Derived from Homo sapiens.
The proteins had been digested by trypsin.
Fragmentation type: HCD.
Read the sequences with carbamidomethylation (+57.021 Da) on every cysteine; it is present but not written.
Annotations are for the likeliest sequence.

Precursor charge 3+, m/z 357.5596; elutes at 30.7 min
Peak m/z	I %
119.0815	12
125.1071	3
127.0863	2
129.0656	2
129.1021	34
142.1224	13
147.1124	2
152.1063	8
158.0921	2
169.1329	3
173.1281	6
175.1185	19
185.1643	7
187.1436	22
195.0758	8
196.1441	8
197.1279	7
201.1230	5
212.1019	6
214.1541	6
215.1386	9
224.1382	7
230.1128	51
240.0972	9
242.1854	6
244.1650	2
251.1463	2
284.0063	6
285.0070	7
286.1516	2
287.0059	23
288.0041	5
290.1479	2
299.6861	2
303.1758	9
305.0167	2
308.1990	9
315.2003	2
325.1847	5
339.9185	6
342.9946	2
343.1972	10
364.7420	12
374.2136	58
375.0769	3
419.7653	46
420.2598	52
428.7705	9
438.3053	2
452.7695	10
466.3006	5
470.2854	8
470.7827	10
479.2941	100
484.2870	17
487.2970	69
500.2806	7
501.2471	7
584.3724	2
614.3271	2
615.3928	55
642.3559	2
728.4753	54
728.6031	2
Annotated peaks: 175.1185 is y1 | 303.1758 is y2 | 374.2136 is y3 | 487.2970 is y4 | 615.3928 is y5 | 308.1990 is y5++ | 728.4753 is y6 | 364.7420 is y6++ | 428.7705 is y7++ | 479.2941 is y8++ | 215.1386 is b2 | 343.1972 is b3 | 584.3724 is b5 | 158.0921 is y1-NH3 | 286.1516 is y2-NH3 | 299.6861 is y5-NH3++ | 420.2598 is y7-NH3++ | 470.2854 is y8-H2O++ | 470.7827 is y8-NH3++ | 197.1279 is b2-H2O | 325.1847 is b3-H2O | 187.1436 is a2 | 315.2003 is a3 | 212.1019 is internal-TQ-H2O | 230.1128 is internal-TQ | 242.1854 is internal-LK
Best hit: LTQLKIAQR (prob. 99%)
Mods: none
Explained intensity: 67%
Organism: Homo sapiens
Precursor neutral mass: 1069.657 Da